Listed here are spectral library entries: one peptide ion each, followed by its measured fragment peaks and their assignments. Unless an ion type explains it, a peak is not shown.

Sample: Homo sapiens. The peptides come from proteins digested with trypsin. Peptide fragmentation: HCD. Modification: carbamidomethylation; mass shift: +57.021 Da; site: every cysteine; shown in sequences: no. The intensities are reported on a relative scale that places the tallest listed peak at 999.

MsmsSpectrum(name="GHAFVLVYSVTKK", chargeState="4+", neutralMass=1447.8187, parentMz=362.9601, mass_to_charge=np.array([136.08, 562.35, 266.12, 512.26, 725.42, 235.14, 185.16, 413.19, 230.15, 129.10, 195.09, 376.25, 120.08, 385.20, 484.26, 475.32, 248.11, 223.11, 263.14, 625.34, 213.16, 275.21, 147.11, 412.75, 212.14, 110.07, 251.10, 707.41, 544.35, 167.09, 288.15, 130.09, 159.11, 257.20, 494.25, 457.31, 451.22, 209.10, 395.18, 824.49, 233.09, 358.24]), RelativeIntensity=np.array([999, 826, 764, 551, 540, 540, 464, 460, 410, 404, 396, 240, 216, 193, 183, 177, 136, 127, 118, 113, 112, 111, 107, 94, 93, 88, 88, 86, 71, 67, 61, 58, 56, 49, 48, 45, 44, 44, 41, 40, 38, 34]), assignment=["imm. Y", "y5", "b3", "b5", "y6", "internal VY-CO", "internal VL-CO", "b4", "internal TK", "y1-H2O", "b2", "y3", "imm. F", "a4", "a5", "y4", "b3-H2O", "internal YS-CO", "internal VY", "b6", "internal VL", "y2", "y1", "y7++", "internal TK-H2O", "imm. H", "internal YS", "y6-H2O", "y5-H2O", "a2", "internal SVT", "y1-NH3", "y4+++", "y2-H2O", "b5-H2O", "y4-H2O", "internal YSVT", "internal HA", "b4-H2O", "y7", "internal YS-H2O", "y3-H2O"])
How sure: 99%